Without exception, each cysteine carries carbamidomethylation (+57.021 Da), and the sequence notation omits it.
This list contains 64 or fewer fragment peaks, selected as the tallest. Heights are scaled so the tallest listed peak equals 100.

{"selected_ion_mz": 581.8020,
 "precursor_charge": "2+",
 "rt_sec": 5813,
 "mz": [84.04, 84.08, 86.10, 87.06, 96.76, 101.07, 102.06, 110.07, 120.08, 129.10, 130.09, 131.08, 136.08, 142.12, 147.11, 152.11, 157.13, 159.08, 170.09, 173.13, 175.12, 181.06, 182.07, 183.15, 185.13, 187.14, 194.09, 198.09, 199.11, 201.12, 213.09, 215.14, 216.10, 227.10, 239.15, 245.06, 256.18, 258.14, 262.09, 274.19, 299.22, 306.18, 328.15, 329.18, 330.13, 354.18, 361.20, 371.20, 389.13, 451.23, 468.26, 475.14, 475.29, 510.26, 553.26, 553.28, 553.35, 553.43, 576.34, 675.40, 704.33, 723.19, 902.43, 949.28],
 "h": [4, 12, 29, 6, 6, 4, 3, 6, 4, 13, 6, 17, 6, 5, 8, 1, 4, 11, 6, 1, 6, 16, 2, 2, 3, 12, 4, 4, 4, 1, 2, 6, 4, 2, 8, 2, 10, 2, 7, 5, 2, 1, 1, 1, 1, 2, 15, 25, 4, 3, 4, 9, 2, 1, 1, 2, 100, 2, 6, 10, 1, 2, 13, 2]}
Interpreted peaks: 147.11 [y1 +K], 475.29 [y4 +INT], 576.34 [y5 +T], 675.40 [y6 +V], 159.08 [b2 +SA], 389.13 [b4 +DD], 129.10 [y1-H2O], 130.09 [y1-NH3], 131.08 [a2], 329.18 [int(TIN)], 330.13 [int(DDV)], 84.08 [imm K-NH3], 86.10 [imm L/I], 87.06 [imm N]
What it could be:
1) SADDVVTINTK (prob. 99%)
Mods: none
Molecular formula: C48H83N13O20
Monoisotopic mass: 1161.5877 Da
Intensity explained: 27%
Bonds covered: 6 of 10
From protein: Replication protein A subunit (TRIADDRAFT_50671, B3S571)
Position in protein: 266-276
Order not shown by the fragments: S1-A2, I8-T10

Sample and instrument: Taxon: Trichoplax sp. H2. The sample: material: whole animals. Protease: trypsin. Measured on Q Exactive (HCD).